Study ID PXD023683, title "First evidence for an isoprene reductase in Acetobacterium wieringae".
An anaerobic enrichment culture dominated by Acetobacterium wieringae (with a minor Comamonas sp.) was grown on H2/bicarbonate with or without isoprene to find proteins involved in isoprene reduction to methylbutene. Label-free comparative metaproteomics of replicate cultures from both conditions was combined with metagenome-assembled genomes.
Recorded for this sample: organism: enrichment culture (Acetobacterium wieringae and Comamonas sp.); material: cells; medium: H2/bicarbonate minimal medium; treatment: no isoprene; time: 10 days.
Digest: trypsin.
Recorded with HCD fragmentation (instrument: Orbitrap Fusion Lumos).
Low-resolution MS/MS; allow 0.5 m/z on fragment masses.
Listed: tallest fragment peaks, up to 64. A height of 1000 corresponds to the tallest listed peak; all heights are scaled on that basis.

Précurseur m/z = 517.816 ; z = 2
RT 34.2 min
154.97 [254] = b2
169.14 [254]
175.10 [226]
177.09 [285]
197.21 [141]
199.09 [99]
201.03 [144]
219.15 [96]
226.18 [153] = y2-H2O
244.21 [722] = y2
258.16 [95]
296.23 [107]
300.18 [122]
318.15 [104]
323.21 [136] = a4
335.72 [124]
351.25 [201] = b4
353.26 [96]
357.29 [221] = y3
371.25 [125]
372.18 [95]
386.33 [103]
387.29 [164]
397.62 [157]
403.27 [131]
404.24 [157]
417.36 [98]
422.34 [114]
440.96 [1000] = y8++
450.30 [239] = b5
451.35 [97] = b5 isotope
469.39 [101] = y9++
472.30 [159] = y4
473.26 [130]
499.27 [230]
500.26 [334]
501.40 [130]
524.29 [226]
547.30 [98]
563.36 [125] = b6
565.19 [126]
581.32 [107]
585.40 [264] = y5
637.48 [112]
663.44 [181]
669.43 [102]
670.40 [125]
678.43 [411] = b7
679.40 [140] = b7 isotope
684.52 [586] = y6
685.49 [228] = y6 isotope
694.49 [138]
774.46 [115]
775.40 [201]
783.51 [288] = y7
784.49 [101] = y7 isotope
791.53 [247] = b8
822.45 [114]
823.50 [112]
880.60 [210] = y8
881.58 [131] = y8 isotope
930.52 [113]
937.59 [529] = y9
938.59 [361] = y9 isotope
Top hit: PGPVVIDIPK
Assignment confidence: 99%
Elemental formula: C49H83N11O13 | Share of listed intensity explained: 55% | Backbone bonds with an ion: 8 of 9 | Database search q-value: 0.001